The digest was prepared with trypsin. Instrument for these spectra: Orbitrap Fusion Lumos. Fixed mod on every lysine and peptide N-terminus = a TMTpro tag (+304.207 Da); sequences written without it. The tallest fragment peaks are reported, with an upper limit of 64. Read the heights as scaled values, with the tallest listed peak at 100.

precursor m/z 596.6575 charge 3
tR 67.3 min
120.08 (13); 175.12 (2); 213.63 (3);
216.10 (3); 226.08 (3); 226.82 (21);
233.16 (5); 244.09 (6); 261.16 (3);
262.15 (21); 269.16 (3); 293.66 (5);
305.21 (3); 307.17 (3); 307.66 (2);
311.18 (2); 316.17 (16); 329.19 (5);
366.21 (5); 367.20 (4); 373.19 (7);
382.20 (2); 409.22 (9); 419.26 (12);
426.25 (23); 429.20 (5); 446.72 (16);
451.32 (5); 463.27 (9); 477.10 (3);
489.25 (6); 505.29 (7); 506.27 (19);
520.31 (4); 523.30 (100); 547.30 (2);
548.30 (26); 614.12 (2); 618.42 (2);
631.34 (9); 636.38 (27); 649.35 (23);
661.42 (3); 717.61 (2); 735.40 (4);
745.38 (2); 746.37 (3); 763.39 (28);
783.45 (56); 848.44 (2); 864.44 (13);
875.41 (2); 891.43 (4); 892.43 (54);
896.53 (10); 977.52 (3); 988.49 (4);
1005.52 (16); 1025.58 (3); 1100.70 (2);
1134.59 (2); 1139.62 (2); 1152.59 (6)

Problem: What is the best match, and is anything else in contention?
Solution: NETNELFIPPGPR (prob. 99%)

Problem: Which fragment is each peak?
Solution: imm. F (120.08) | y1 (175.12) | y4(2+) (213.63) | int. TN (216.10) | int. NE-H2O (226.08) | int. LF-CO (233.16) | int. NE (244.09) | int. LF (261.16) | y5(2+) (262.15) | tag ion (305.21) | y3-H2O (311.18) | y3 (329.19) | y4-NH3 (409.22) | b1 (419.26) | y4 (426.25) | y5-NH3 (506.27) | a2 (520.31) | y5 (523.30) | b2 (548.30) | b3-H2O (631.34) | y6 (636.38) | b3 (649.35) | a4 (735.40) | b4-H2O (745.38) | b4-NH3 (746.37) | b4 (763.39) | y7 (783.45) | a5 (864.44) | b5-NH3 (875.41) | b5 (892.43) | y8 (896.53) | a6 (977.52) | b6-NH3 (988.49) | b6 (1005.52) | y9 (1025.58) | y10 (1139.62) | b7 (1152.59)

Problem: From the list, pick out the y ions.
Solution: y1, y3, y4, y5, y6, y7, y8, y9 and y10.

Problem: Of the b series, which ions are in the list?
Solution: b1, b2, b3, b4, b5, b6 and b7.